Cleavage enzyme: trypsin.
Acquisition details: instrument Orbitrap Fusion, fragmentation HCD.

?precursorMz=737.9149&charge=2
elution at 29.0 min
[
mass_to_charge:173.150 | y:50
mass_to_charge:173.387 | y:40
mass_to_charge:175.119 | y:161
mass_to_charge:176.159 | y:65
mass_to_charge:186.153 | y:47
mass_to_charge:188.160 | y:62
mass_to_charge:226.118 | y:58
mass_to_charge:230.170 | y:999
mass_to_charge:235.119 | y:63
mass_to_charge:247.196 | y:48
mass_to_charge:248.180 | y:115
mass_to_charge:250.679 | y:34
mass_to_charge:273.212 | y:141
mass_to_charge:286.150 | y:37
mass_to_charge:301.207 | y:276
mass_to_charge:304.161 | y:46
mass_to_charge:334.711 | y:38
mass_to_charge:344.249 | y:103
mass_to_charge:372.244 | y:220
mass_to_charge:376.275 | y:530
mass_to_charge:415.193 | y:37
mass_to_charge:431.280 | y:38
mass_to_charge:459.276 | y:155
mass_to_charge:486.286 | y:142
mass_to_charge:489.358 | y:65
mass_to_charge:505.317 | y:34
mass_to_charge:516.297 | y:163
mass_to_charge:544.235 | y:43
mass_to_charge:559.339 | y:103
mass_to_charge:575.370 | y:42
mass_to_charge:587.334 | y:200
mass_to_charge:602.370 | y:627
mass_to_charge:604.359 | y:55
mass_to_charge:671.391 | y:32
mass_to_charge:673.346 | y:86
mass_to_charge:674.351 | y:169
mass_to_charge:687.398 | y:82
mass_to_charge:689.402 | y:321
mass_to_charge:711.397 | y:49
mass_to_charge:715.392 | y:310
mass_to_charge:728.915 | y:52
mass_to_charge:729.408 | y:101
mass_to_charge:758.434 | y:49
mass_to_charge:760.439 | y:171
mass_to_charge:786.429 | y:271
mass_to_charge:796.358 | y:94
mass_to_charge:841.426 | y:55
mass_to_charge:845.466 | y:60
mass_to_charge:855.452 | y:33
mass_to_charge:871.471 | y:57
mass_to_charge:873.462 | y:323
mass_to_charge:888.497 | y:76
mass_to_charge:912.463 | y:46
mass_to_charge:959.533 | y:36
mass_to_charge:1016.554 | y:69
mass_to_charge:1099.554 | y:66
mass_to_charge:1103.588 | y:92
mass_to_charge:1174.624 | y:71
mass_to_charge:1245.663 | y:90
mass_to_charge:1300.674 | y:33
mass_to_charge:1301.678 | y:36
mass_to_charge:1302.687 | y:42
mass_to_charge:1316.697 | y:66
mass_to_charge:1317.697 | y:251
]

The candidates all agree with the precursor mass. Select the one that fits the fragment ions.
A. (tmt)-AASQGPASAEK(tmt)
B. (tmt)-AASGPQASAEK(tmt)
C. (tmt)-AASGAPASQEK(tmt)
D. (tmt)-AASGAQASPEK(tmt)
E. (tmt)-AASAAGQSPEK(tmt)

Option D. b and y ions with a match: 11 for A, 11 for B, 13 for C, 19 for D and 13 for E.

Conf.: 0.99
Identified fragments: 230.170 = tag ion | 273.212 = a1 | 301.207 = b1 | 344.249 = a2 | 372.244 = b2 | 376.275 = y1 | 431.280 = a3 | 459.276 = b3 | 505.317 = y2 | 516.297 = b4 | 559.339 = a5 | 587.334 = b5 | 602.370 = y3 | 671.391 = y4-H2O | 687.398 = a6 | 689.402 = y4 | 715.392 = b6 | 728.915 = parent-H2O++ | 729.408 = parent-NH3++ | 758.434 = a7 | 760.439 = y5 | 786.429 = b7 | 845.466 = a8 | 855.452 = b8-H2O | 871.471 = y6-NH3 | 873.462 = b8 | 888.497 = y6 | 959.533 = y7 | 1016.554 = y8 | 1099.554 = b10 | 1103.588 = y9 | 1174.624 = y10